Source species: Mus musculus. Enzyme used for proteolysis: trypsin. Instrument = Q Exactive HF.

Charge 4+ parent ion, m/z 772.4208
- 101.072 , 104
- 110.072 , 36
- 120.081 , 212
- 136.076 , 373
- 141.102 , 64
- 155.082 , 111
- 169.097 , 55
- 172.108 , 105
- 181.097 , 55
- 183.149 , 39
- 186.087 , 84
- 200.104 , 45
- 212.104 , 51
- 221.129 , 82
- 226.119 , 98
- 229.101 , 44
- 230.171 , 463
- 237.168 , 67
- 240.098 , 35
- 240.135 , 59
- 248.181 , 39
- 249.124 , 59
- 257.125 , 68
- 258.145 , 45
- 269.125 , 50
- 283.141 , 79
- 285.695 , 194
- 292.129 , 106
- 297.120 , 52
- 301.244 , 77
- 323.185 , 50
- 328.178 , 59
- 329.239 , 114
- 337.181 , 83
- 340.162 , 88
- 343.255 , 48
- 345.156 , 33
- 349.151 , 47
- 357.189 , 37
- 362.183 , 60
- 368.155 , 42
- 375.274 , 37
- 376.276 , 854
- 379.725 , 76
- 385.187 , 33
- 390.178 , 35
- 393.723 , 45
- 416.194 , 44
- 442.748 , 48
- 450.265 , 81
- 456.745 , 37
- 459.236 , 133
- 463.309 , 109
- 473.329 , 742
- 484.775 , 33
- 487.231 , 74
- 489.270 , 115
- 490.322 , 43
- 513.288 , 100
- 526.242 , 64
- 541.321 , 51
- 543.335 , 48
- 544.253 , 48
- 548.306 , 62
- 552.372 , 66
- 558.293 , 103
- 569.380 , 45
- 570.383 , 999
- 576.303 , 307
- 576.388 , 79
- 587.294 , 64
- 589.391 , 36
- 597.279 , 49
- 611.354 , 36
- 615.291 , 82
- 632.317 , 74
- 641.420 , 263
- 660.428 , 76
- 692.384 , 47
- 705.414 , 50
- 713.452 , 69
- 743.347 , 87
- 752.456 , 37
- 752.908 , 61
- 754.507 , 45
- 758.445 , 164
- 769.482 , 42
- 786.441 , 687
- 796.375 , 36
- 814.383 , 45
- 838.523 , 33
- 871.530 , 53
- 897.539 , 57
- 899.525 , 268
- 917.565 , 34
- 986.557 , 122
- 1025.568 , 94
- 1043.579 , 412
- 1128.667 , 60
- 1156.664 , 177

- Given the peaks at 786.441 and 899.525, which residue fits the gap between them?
  Subtraction gives 113.084, which matches the residue mass of leucine or isoleucine (L/I) (113.084).

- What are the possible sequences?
  (+229.16)-VC(+57.02)SPIISGLYQGAGAPGAGGFGAQAPPK(+229.16)
Confidence in the match: 0.99
Alternative assignments: nothing close

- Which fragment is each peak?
  101.072 [immonium Q] | 120.081 [immonium F] | 136.076 [immonium Y] | 141.102 [internal AP-CO] | 155.082 [internal PG] | 169.097 [internal AP] | 172.108 [internal AQ-CO] | 186.087 [internal QG] | 200.104 [internal AQ] | 226.119 [internal GAP] | 230.171 [cleaved tag] | 237.168 [y2²⁺] | 240.135 [internal ISG-H2O] | 257.125 [internal QGA] | 258.145 [internal ISG] | 283.141 [internal GAPG] | 285.695 [y3²⁺] | 292.129 [internal YQ] | 301.244 [a1] | 329.239 [b1] | 340.162 [internal PGAGG] | 349.151 [internal YQG] | 376.276 [y1] | 473.329 [y2] | 487.231 [internal PGAGGF] | 489.270 [b2] | 548.306 [a3] | 552.372 [y3-H2O] | 558.293 [b3-H2O] | 570.383 [y3] | 576.303 [b3] | 641.420 [y4] | 692.384 [y13²⁺] | 752.456 [y5-NH3] | 758.445 [a5] | 769.482 [y5] | 786.441 [b5] | 871.530 [a6] | 897.539 [y7] | 899.525 [b6] | 986.557 [b7] | 1025.568 [b8-H2O] | 1043.579 [b8] | 1128.667 [a9] | 1156.664 [b9]

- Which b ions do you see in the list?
  b1, b2, b3, b5, b6, b7, b8 and b9.